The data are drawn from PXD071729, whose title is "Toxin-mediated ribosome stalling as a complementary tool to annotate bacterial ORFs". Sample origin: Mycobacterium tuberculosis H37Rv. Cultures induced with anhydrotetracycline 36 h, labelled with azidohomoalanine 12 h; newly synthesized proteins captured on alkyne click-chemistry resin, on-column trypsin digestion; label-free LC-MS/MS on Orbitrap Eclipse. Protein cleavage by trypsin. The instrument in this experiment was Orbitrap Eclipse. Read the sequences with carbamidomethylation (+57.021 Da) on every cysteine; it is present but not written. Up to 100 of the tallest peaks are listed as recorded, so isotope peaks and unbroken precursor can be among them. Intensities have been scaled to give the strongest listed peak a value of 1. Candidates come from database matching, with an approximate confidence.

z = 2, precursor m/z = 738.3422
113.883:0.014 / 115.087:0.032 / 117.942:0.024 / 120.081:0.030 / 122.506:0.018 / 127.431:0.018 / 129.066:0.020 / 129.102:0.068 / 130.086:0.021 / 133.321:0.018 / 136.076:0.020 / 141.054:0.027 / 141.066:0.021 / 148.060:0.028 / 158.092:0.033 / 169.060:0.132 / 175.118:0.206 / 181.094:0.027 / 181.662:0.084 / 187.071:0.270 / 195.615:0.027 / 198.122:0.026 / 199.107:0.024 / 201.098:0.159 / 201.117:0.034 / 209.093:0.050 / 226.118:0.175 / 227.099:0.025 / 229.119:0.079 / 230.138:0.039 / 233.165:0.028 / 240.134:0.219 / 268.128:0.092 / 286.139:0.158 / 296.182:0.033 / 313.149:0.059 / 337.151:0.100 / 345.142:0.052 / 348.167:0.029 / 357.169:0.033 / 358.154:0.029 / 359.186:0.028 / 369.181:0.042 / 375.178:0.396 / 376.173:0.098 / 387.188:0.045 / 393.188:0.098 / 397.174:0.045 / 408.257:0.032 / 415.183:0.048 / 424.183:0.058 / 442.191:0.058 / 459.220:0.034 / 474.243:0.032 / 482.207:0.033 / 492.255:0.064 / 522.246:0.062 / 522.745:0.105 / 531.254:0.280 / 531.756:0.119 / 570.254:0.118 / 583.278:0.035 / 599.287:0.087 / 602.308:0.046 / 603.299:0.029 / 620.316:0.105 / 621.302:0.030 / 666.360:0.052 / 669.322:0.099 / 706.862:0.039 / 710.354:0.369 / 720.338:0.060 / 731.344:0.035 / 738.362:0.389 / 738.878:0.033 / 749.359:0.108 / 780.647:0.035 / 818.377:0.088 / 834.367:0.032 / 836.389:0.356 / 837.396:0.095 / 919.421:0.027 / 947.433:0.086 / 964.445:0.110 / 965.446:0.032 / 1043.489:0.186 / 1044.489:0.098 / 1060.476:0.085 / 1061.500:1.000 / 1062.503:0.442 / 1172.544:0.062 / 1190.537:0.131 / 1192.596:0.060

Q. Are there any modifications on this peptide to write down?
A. Affirmative: dioxidation on W11.

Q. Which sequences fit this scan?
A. EGVEPQSEQVW[Dioxidation]R - 90%

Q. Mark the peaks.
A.
y1 175.118
y2 393.188
y3 492.255
y4 620.316
y5 749.359
y6 836.389
y7 964.445
y8 1061.500
y8++ 531.254
y9 1190.537
b2 187.071
b3 286.139
b4 415.183
y1-NH3 158.092
y2-H2O 375.178
y3-H2O 474.243
y4-H2O 602.308
y5-H2O 731.344
y6-H2O 818.377
y8-H2O 1043.489
y8-H2O++ 522.246
y8-NH3++ 522.745
y9-H2O 1172.544
b2-H2O 169.060
b3-H2O 268.128
b4-H2O 397.174
a4 387.188
internal-PQ-CO 198.122
internal-PQ 226.118
internal-VE 229.119
internal-PQS 313.149
internal-QSE 345.142
internal-EPQS 442.191
internal-PQSEQ 570.254
internal-PQSEQV 669.322
y8++ isotope 531.756
y6 isotope 837.396
y7 isotope 965.446
y8-H2O isotope 1044.489
y8 isotope 1062.503

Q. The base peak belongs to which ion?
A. m/z 1061.500: y8, the last 8 residues (PQSEQVWR), charge 1+.

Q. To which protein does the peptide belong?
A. Elongation factor G (fusA, P9WNM7), residues 113 to 124.